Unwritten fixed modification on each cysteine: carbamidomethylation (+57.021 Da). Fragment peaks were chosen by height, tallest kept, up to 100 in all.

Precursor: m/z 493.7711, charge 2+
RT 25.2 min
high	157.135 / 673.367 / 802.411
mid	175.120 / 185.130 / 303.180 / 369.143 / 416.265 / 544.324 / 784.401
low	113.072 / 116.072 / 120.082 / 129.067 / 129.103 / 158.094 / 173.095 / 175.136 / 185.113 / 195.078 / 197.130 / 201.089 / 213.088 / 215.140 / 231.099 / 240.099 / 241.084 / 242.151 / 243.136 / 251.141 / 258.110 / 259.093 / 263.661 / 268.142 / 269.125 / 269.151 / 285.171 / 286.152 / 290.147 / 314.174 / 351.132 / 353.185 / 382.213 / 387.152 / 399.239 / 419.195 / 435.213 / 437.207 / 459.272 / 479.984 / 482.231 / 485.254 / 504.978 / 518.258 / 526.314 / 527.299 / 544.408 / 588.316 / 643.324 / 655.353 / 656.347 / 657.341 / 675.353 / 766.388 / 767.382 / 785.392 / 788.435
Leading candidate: ALEEQLQR - firm, 99%
Modifications: none; Calculated monoisotopic mass: 985.5193 Da; Precursor mass error: +8.5 ppm; Share of listed intensity explained: 85%; Measured neutral mass: 985.528 Da; Residues whose order the peaks leave open: A1-L2
Fragment annotation: 157.135 a2, 158.094 y1-NH3, 175.120 y1, 185.130 b2, 215.140 internal-LE-CO, 231.099 internal-EE-CO, 240.099 internal-EQ-H2O, 241.084 internal-EE-H2O, 242.151 internal-QL, 243.136 internal-LE, 258.110 internal-EQ, 259.093 internal-EE, 285.171 y2-H2O, 286.152 y2-NH3, 303.180 y2, 314.174 b3, 369.143 internal-EEQ-H2O, 387.152 internal-EEQ, 399.239 y3-NH3, 416.265 y3, 485.254 prec-NH3(2+), 526.314 y4-H2O, 527.299 y4-NH3, 544.324 y4, 655.353 y5-H2O, 656.347 y5-NH3, 673.367 y5, 784.401 y6-H2O, 802.411 y6

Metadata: Species of origin: Homo sapiens. Fragmented by HCD.